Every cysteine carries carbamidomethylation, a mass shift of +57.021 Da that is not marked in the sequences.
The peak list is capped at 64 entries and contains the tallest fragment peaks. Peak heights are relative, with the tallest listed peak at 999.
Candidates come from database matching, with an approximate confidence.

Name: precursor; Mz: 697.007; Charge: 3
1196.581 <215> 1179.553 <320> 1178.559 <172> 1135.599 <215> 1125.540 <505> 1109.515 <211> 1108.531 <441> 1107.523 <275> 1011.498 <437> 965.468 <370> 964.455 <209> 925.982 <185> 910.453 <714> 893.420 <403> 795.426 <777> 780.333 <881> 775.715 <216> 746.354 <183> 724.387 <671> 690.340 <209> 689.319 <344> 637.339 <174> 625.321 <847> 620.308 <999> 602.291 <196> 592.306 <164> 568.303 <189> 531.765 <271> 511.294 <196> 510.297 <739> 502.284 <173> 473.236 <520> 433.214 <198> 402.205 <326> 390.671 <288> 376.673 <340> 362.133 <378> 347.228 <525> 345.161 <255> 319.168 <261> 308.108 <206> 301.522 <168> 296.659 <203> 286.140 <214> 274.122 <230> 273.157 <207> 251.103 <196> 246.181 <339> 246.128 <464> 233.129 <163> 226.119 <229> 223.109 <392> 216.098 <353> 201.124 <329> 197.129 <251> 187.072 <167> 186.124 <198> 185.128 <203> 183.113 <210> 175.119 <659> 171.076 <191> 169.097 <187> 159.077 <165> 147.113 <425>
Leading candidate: SGKEAFCLANTDAVDYTVK
Est. probability: 0.99
Lower-ranked matches: none
PTMs: only the fixed ones; Molecular formula: C90H141N23O32S; Calculated mass: 2087.9834 Da; Matched intensity: 68%; Bonds covered: 16 of 18; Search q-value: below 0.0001; Taxon: Streptomyces peucetius
Explained peaks:
| m/z | ion |
|---|---|
| 147.11 | y1 |
| 159.08 | internal-DA-CO |
| 183.11 | internal-TV-H2O |
| 185.13 | internal-LA |
| 186.12 | internal-GK |
| 187.07 | internal-DA |
| 201.12 | internal-TV |
| 216.10 | internal-NT |
| 246.13 | internal-CL-CO |
| 246.18 | y2 |
| 273.16 | b3 |
| 274.12 | internal-CL |
| 286.14 | internal-DAV |
| 308.11 | internal-FC |
| 345.16 | internal-CLA |
| 347.23 | y3 |
| 390.67 | b7(2+) |
| 402.21 | b4 |
| 473.24 | b5 |
| 510.30 | y4 |
| 592.31 | a6 |
| 602.29 | b6-H2O |
| 620.31 | b6 |
| 625.32 | y5 |
| 724.39 | y6 |
| 780.33 | b7 |
| 795.43 | y7 |
| 893.42 | b8 |
| 910.45 | y8 |
| 964.46 | b9 |
| 1011.50 | y9 |
| 1107.52 | y10-H2O |
| 1108.53 | y10-NH3 |
| 1125.54 | y10 |
| 1178.56 | y11-H2O |
| 1179.55 | b11 |
| 1196.58 | y11 |

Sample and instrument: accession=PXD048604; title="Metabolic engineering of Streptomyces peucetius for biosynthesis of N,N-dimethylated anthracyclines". Taxonomy: Streptomyces peucetius subsp. caesius. Proteins were subjected to digestion with trypsin. Measured on Q Exactive HF (HCD).